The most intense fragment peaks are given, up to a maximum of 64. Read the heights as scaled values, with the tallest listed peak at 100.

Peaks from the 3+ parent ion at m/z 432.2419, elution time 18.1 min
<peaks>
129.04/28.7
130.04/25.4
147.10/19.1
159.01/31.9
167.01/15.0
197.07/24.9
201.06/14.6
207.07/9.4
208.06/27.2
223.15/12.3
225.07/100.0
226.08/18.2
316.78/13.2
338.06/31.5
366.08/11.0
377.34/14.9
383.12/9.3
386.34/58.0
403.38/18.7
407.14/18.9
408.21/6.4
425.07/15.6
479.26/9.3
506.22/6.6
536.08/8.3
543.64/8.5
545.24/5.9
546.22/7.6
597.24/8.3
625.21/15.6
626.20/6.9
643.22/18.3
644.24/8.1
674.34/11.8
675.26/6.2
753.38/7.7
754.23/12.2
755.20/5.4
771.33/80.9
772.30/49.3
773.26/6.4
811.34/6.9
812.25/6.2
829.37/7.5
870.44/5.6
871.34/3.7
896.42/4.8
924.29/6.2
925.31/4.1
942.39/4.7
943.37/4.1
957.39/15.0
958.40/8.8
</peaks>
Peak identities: 147.10 y1; 545.24 y4; 674.34 y5; 771.33 y6; 386.34 y6^2; 870.44 y7; 957.39 y8; 479.26 y8^2; 536.08 y9^2; 403.38 y10^3; 225.07 b2; 425.07 b4; 129.04 y1-H2O; 753.38 y6-H2O; 377.34 y6-H2O^2; 207.07 b2-H2O; 407.14 b4-H2O; 506.22 b5-H2O; 197.07 a2; 338.06 b3 or y5^2; 408.21 b4-H2O iso1; 675.26 y5 iso1; 772.30 y6 iso1; 871.34 y7 iso1; 958.40 y8 iso1
First choice: SHLSVPERIEK (99%)
Mods: none
Molecular formula: C56H95N17O18
Monoisotopic mass: 1293.7041 Da
Error: -0.2 ppm
Matched intensity: 64%
Cleavages seen: 8 of 10
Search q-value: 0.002
Observed mass: 1293.704 Da
Specificity: one end was not made by the enzyme
Order taken from the database: R8-E10

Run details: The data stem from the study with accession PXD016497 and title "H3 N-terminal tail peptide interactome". Origin (species): Xenopus laevis. Sample conditions: material: egg extract; extract: biotinylated H3.3 N-terminal tail peptide pull-down, streptavidin beads. Digest: trypsin. The instrument was Orbitrap Fusion, and the fragmentation method was HCD. Expect fragment mass errors of up to 0.5 m/z.